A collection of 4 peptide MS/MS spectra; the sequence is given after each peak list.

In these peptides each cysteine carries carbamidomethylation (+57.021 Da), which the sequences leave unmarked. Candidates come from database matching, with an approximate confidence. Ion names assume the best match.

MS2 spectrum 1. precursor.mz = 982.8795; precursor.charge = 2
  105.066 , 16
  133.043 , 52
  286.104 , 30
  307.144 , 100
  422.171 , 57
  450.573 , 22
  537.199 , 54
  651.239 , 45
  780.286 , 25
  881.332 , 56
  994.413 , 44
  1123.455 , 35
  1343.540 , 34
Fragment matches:
* 307.14 = y2+
* 422.17 = y3+
* 537.20 = y4+
* 651.24 = y5+
* 780.29 = y6+
* 881.33 = y7+
* 994.41 = y8+
* 1123.46 = y9+
* 1343.54 = y11+
* 286.10 = b3-H2O+
* 133.04 = Imm-C(cam)
Proposed peptide: ESSCGTGYELTENN[Deamidated]DCK
Posterior probability: 90%
Alternatives: ESSCGTGYELTEN[Deamidated]NDCK (prob. 5%)

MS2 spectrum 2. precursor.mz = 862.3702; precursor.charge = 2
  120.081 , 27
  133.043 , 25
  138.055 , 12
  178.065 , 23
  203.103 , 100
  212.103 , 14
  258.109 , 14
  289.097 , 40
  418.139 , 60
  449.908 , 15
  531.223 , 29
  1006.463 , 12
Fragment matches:
* 203.10 = y2+
* 289.10 = b2+
* 418.14 = b3+
* 531.22 = b4+
* 133.04 = a1+
* 212.10 = internal-NP
* 258.11 = internal-QE
Proposed peptide: CQEILSVDCSTNNPS
Posterior probability: 90%

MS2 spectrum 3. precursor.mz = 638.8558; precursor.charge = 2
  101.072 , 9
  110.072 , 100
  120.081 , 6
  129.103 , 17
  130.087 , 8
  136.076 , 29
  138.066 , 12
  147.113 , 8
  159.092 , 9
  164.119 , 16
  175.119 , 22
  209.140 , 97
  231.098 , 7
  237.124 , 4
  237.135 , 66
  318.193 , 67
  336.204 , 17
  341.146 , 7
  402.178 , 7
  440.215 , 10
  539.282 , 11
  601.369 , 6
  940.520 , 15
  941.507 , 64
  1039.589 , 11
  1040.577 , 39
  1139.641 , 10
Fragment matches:
* 175.12 = y1+
* 601.37 = y5+
* 941.51 = y8+
* 1040.58 = y9+
* 1139.64 = y10+
* 237.14 = b2+
* 336.20 = b3+
* 318.19 = b3-H2O+
* 209.14 = a2+
* 341.15 = internal-PNE
* 440.22 = internal-VPNE
* 539.28 = internal-PNEVV
* 110.07 = Imm-H
Proposed peptide: HVVPNEVVVQ[Deamidated]R
Posterior probability: 85%
Alternatives: HVVPN[Deamidated]EVVVQR (prob. 10%)

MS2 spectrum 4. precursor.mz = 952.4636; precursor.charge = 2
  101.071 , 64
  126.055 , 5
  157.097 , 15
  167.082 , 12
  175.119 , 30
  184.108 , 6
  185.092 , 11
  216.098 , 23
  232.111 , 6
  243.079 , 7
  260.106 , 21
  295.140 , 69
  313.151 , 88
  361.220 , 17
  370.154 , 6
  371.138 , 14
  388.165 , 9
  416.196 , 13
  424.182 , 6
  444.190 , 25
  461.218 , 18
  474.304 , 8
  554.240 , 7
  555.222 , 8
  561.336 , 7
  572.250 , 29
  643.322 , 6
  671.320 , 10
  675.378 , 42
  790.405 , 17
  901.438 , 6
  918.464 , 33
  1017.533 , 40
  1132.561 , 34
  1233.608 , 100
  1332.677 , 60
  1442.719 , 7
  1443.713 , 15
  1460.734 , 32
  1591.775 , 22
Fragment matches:
* 175.12 = y1+
* 361.22 = y3+
* 474.30 = y4+
* 561.34 = y5+
* 675.38 = y6+
* 790.41 = y7+
* 918.46 = y8+
* 1017.53 = y9+
* 1132.56 = y10+
* 1233.61 = y11+
* 1332.68 = y12+
* 1460.73 = y13+
* 1591.78 = y14+
* 185.09 = b2+
* 313.15 = b3+
* 444.19 = b4+
* 572.25 = b5+
* 671.32 = b6+
* 901.44 = y8-NH3+
* 1442.72 = y13-H2O+
* 1443.71 = y13-NH3+
* 167.08 = b2-H2O+
* 295.14 = b3-H2O+
* 554.24 = b5-H2O+
* 555.22 = b5-NH3+
* 157.10 = a2+
* 416.20 = a4+
* 643.32 = a6+
* 216.10 = internal-SQ
* 232.11 = internal-QM-CO
* 260.11 = internal-QM
* 388.17 = internal-QMQ
* 101.07 = Imm-Q
Proposed peptide: PSQMQVTDVQDNSISVR
Posterior probability: 99%

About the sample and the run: The sample material stems from Equus caballus. The sample was digested using trypsin. Source instrument: Q Exactive.